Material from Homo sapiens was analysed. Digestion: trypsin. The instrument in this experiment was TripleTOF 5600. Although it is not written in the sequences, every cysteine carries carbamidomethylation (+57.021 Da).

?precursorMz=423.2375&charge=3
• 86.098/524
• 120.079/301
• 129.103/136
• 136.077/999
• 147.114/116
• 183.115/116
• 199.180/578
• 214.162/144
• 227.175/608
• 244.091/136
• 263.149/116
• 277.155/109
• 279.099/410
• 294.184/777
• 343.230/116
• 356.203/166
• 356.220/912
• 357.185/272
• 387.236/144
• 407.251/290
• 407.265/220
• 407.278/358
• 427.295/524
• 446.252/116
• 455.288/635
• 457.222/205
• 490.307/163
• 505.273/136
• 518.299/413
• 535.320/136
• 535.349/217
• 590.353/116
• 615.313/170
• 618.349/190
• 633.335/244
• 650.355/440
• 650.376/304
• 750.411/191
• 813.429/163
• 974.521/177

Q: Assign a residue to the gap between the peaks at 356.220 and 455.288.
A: It works out to 99.068, which fits valine (V) (residue mass 99.068).

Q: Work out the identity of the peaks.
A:
y1 +K 147.11
y2 +F 294.18
y3 +L 407.27
y4 +Q 535.32
y5 +D 650.36
y6 +Y 813.43
b2 +LL 227.18
b3 +E 356.22
b4 +V 455.29
b5 +Y 618.35
b8 +DQL 974.52
y1-H2O 129.10
y2-NH3 277.16
y4-NH3 518.30
y5-NH3 633.34
a2 199.18
a4 427.30
a5 590.35
int YD 279.10
imm L/I 86.10
imm F 120.08
imm Y 136.08

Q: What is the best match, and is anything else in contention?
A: LLEVYDQLFK 0.99

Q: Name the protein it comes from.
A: Nuclear pore complex protein Nup155 (NUP155, O75694), residues 1299 to 1308.

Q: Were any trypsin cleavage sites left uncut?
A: Zero.

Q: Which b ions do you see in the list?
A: b2, b3, b4, b5 and b8.

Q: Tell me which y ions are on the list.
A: y1, y2, y3, y4, y5 and y6.